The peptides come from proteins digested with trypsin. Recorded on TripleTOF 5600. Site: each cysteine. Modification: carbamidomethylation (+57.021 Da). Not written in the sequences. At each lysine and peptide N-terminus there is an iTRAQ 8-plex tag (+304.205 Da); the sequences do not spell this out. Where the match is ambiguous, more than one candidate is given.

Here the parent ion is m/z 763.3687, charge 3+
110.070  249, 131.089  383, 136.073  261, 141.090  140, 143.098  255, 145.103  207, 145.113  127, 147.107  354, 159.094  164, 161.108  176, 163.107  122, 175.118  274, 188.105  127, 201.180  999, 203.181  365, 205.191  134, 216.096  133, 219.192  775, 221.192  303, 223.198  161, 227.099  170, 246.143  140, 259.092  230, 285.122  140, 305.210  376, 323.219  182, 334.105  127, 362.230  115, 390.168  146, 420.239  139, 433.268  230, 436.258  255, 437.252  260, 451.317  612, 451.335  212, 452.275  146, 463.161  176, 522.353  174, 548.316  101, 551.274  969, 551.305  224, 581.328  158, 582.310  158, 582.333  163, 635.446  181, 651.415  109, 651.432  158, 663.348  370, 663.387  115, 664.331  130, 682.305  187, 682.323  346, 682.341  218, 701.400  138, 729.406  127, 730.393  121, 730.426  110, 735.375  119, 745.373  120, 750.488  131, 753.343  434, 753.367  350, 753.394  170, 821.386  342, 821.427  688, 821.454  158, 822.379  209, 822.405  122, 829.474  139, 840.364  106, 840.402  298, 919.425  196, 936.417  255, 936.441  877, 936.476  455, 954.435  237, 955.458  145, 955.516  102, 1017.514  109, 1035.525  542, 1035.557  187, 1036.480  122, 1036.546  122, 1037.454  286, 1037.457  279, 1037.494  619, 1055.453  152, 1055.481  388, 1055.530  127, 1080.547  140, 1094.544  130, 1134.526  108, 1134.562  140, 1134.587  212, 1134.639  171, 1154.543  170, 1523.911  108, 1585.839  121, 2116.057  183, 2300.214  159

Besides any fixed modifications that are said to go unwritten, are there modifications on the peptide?
Yep: deamidation on N11.

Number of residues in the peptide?
Length: 18 residues.

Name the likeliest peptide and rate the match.
MDMASNTVVVN(deam)GTPEYVR (confidence 0.95)

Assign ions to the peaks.
175.118 y1, 437.252 y3, 663.348 y5, 821.427 y7, 936.441 y8, 1035.525 y9, 1134.587 y10, 436.258 b1, 551.274 b2, 682.323 b3, 753.367 b4, 840.402 b5, 954.435 b6, 1055.481 b7, 1154.543 b8, 919.425 y8-17, 1017.514 y9-18, 822.379 b5-18, 936.417 b6-18, 1037.457 b7-18, 390.168 internal PEY

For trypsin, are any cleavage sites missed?
There are none.

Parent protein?
NADP-dependent oxidoreductase domain-containing protein (Ahy_A06g027506, A0A445CNX1), residues 1111 to 1128 (not unique: other genes encoding it, 1).

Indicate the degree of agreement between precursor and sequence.
Theoretical m/z 763.3783; mass error -12.6 ppm.

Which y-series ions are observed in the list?
y1, y3, y5, y7, y8, y9 and y10.